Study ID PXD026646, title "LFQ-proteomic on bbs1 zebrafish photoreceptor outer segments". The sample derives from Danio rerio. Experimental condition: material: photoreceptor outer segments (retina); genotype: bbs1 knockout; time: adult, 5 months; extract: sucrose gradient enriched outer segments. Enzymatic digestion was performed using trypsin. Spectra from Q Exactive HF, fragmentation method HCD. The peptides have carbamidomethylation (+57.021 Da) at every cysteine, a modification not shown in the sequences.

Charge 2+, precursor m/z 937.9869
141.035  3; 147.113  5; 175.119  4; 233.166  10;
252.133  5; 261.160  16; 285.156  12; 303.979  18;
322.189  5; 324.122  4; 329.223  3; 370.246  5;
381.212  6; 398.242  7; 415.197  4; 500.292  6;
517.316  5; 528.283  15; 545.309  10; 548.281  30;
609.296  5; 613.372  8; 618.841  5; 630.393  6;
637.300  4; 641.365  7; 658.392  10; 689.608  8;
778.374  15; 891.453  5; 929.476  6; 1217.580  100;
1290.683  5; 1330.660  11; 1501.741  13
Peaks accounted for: [(175.119, "y1"), (233.166, "a2"), (261.160, "b2"), (285.156, "int IGN"), (322.189, "y2"), (398.242, "int IGNL"), (517.316, "a5"), (528.283, "b5-NH3"), (545.309, "b5"), (548.281, "y4"), (609.296, "y10^2"), (641.365, "b6-NH3"), (658.392, "b6"), (778.374, "y6"), (891.453, "y7"), (929.476, "p-NH3^2"), (1217.580, "y10"), (1330.660, "y11"), (1501.741, "y13")]
Call: LFIGNLPNDITEPEFR [confident]
Mass error: +1.0 ppm | Intensity explained: 75% | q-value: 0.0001 | From protein: Splicing factor, proline- and glutamine-rich (sfpq, A0A8M1PEX4) | Organism: Danio rerio | Precursor neutral mass: 1873.959 Da | Order not shown by the fragments: L1-F2, G4-N5, P7-D9, T11-E12, P13-E14